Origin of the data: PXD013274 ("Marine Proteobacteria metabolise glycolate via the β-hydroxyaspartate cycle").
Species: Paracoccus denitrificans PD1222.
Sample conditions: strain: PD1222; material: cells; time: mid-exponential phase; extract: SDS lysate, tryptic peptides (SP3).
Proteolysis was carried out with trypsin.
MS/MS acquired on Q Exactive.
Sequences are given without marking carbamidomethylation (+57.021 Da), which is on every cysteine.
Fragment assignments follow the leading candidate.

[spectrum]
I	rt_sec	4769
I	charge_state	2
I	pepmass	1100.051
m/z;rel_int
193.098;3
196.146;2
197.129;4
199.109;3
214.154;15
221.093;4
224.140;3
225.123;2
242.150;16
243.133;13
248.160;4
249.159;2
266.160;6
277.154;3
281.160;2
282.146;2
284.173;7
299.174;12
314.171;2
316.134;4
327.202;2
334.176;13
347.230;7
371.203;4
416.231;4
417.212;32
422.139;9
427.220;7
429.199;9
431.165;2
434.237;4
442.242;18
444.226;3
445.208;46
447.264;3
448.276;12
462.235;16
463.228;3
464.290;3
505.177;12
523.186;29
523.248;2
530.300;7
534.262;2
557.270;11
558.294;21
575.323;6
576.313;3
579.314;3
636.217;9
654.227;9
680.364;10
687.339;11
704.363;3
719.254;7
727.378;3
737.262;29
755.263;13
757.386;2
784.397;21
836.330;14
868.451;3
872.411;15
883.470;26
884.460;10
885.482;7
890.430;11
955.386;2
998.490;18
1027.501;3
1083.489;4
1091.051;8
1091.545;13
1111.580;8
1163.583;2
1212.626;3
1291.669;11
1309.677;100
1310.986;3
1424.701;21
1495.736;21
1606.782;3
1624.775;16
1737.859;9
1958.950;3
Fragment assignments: 1309.677 = y13, 445.208 = b4-NH3, 883.470 = y9, 1495.736 = y15, 558.294 = b5-NH3, 1424.701 = y14, 784.397 = y8, 998.490 = y10, 442.242 = y4, 1624.775 = y16, 462.235 = b4, 242.150 = b2, 872.411 = b8-H2O, 214.154 = a2, 243.133 = int. LE, 1091.545 = parent-NH3²⁺, 334.176 = int. LGY, 299.174 = b3, 1291.669 = y13-H2O, 557.270 = y5, 890.430 = b8, 687.339 = b6-NH3, 1737.859 = y17, 429.199 = int. LEAD, 1091.051 = parent-H2O²⁺, 1111.580 = y11, 427.220 = int. DPTL, 284.173 = y2, 575.323 = b5, 266.160 = y2-H2O, 371.203 = y3, 221.093 = int. GY, 704.363 = b6, 224.140 = b2-H2O, 1606.782 = y16-H2O, 1212.626 = y12, 193.098 = int. GY-CO, 1027.501 = y20-NH3²⁺, 444.226 = b4-H2O, 447.264 = int. LGYL, 277.154 = int. YL, 727.378 = y7, 199.109 = int. PT, 757.386 = b7-H2O, 225.123 = b2-NH3, 314.171 = int. LEA, 281.160 = b3-H2O, 282.146 = b3-NH3, 327.202 = int. VGGI, 249.159 = int. YL-CO
ID: QLGYLEADPTLDVGGIDASHK [firm, 99%]
PTMs: none
Formula: C96H151N25O34
Monoisotopic mass: 2198.0855 Da
Intensity explained: 68%
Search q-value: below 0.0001
Protein match: Homoserine dehydrogenase (Pden_3678, A1B8A1)
Position in protein: 195-215
Organism: Paracoccus denitrificans
Neutral mass: 2198.087 Da
Residues the ladder does not order: Q1-L2, G15-I16, H20-K21